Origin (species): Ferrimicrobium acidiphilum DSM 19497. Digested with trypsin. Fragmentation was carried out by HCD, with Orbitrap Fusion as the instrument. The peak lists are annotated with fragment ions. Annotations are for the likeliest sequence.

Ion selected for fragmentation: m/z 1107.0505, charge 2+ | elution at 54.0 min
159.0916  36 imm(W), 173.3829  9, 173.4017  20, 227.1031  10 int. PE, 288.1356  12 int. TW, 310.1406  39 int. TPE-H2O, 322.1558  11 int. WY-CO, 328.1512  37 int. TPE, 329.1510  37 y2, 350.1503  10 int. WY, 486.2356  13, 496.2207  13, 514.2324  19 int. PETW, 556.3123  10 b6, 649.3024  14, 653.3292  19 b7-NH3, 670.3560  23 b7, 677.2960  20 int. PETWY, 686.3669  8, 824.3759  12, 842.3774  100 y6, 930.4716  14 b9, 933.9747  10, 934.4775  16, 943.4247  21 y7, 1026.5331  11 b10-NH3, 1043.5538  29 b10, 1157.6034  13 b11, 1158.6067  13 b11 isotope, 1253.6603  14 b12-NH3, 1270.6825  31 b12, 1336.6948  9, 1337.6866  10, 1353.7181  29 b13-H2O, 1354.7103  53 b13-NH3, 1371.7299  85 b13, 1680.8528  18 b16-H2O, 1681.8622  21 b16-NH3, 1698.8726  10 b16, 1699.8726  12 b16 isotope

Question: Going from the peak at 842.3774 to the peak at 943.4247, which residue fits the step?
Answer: Taking the difference yields 101.0473, in agreement with threonine (T), residue mass 101.0477.

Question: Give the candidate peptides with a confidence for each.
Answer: LGGVTQNPYLNLTPETWYF
Reliability: 0.99
Also possible: none found